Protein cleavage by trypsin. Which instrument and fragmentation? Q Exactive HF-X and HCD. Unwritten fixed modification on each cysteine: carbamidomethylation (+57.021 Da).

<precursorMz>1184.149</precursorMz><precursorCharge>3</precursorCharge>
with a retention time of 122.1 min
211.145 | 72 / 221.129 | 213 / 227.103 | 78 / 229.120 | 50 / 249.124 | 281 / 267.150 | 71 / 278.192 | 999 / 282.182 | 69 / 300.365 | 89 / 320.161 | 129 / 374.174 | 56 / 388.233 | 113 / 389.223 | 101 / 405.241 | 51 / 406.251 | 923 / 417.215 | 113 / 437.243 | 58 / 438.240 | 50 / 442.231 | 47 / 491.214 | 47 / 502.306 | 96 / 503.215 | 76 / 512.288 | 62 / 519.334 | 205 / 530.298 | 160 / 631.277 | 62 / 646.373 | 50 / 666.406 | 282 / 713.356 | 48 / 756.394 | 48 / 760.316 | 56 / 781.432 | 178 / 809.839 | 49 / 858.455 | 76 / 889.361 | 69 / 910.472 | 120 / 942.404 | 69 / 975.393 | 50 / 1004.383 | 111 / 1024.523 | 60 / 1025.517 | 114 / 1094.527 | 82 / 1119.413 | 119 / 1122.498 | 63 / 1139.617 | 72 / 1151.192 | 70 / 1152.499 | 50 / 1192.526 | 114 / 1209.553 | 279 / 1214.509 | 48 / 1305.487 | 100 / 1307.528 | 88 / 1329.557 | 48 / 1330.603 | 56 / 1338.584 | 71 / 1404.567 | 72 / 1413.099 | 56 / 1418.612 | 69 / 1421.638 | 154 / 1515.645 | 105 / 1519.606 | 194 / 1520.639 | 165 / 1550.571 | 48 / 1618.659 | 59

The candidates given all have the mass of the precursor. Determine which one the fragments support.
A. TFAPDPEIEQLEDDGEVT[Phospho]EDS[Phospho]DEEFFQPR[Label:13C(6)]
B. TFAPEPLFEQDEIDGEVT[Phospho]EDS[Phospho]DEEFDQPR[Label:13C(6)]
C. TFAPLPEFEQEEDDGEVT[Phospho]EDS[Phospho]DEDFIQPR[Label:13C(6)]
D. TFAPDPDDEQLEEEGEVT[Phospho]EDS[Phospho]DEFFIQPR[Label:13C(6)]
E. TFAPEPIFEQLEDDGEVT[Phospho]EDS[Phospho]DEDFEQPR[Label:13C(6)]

(C)
The matched b and y ions number 5 for A, 6 for B, 12 for C, 7 for D and 6 for E.

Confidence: very high
Annotated peaks:
int PL: 211.15
a2: 221.13
int PE: 227.10
int EV: 229.12
b2: 249.12
y2: 278.19
int APL: 282.18
b3: 320.16
int PEF: 374.17
y3-17: 389.22
y3: 406.25
b4: 417.22
int PLPE: 437.24
y4-17: 502.31
int PEFE: 503.22
b5-18: 512.29
y4: 519.33
b5: 530.30
int PEFEQ: 631.28
y5: 666.41
int PLPEFE: 713.36
b7: 756.39
int PEFEQE: 760.32
y6: 781.43
y13-98^2+: 809.84
y7: 910.47
y9-98: 1094.53
y10-98: 1209.55
y10: 1307.53
y11-98: 1338.58
y12-98: 1519.61